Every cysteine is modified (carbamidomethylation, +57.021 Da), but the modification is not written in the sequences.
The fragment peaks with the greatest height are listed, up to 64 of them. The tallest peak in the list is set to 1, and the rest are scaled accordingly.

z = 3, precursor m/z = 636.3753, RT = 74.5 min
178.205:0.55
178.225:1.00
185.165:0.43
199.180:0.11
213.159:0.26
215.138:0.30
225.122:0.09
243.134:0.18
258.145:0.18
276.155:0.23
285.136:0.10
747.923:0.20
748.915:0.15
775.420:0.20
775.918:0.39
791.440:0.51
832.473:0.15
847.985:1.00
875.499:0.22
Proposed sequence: VLLSK(gg)LPRPWIVDEK, probability 90%
Elemental formula: C89H147N23O23
Precursor mass error: +0.0 ppm
Intensity explained: 45%
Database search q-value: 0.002
From protein: E3 ubiquitin-protein ligase MIB1 (MIB1, Q86YT6)
Organism: Homo sapiens
Observed mass: 1906.104 Da
Order not fixed by the main ion series: V1-L2, K5-D13, E14-K15
Annotated peaks: 185.165: a(2), 213.159: b(2), 258.145: y(2)-H2O, 276.155: y(2), 747.923: y(11)²⁺, 791.440: y(12)²⁺, 847.985: y(13)²⁺

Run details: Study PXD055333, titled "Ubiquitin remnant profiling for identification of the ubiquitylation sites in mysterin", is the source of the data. Biological source: Homo sapiens. Experimental condition: strain: HEK293T; material: cells; extract: K-ε-GG ubiquitin remnant peptide enrichment. The enzyme used for digestion was trypsin. Instrument: Orbitrap Fusion Lumos; fragmentation: HCD.